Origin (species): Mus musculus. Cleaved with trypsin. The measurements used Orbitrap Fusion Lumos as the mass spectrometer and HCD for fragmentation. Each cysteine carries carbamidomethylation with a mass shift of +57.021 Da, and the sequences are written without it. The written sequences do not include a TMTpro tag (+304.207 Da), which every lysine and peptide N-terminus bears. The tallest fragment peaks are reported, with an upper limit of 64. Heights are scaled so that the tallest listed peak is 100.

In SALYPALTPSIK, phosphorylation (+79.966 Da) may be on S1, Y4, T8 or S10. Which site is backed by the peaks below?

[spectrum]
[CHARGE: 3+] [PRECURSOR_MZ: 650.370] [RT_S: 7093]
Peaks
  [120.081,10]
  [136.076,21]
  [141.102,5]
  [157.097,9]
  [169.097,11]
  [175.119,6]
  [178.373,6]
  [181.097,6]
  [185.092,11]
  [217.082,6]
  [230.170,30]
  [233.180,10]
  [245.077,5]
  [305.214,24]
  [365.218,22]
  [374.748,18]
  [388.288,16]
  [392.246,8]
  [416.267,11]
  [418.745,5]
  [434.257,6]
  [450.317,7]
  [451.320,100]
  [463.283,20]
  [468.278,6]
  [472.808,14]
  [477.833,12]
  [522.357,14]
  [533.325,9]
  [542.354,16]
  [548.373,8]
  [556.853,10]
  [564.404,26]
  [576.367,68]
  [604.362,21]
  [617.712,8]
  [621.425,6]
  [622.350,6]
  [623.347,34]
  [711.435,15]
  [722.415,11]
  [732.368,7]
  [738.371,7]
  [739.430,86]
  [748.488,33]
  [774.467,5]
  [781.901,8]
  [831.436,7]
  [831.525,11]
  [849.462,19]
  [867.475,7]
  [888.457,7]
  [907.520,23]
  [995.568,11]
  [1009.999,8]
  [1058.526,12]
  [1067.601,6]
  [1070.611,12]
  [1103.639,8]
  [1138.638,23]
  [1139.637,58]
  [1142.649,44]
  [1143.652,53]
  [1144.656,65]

site: T8 | peptide: SALYPALT(+79.97)PSIK. Fits T8, not S10: y4++ at 374.748 and y4 at 748.488. Supporting ion data: b4 at 739.430 and b6 at 907.520. Fit: T8, not Y4. On the basis of b3 at 576.367, b4 at 739.430 and b6 at 907.520, the site that fits is T8, not S1.

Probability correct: 99%
Fragment ions: y1 451.320, y2 564.404, y4 748.488, y4++ 374.748, b1 392.246, b2 463.283, b3 576.367, b4 739.430, b6 907.520, y5-H3PO4 831.525, y5-H3PO4++ 416.267, y6-H3PO4++ 472.808, y8-H3PO4++ 556.853, b8-H3PO4 1103.639, a3 548.373, a4 711.435, parent-H3PO4+++ 617.712, internal PA-CO 141.102, internal PS-CO 157.097, internal PA 169.097, internal PS 185.092, immonium Y 136.076, whole tag 305.214